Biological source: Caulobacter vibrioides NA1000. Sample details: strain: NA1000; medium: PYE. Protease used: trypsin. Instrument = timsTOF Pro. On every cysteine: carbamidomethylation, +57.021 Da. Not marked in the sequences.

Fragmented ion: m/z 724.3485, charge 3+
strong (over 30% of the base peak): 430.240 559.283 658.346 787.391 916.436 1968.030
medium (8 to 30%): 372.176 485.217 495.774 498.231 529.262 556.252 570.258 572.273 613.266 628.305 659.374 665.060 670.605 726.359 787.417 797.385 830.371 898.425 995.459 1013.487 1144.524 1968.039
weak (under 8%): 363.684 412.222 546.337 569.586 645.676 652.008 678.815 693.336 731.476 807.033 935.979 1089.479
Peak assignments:
430.24,y4
559.28,y5
658.35,y6
787.39,y7
916.44,y8
485.22,b5
556.25,b6
613.27,b7
726.36,b8
797.39,b9
898.43,y8-H2O
678.82,y12-H2O++
995.46,b11-H2O
372.18,int. EEL
Candidates:
1. ACGPVAGLASEELEEVEPTGR (high, 99%)
Modifications: only the fixed ones
Elemental formula: C90H147N25O35S
Mass error: +1.1 ppm
Explained intensity: 62%
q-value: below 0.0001
Protein match: Fructose-1,6-bisphosphatase class 1 (fbp, Q9A8G9)
Residues: 88-108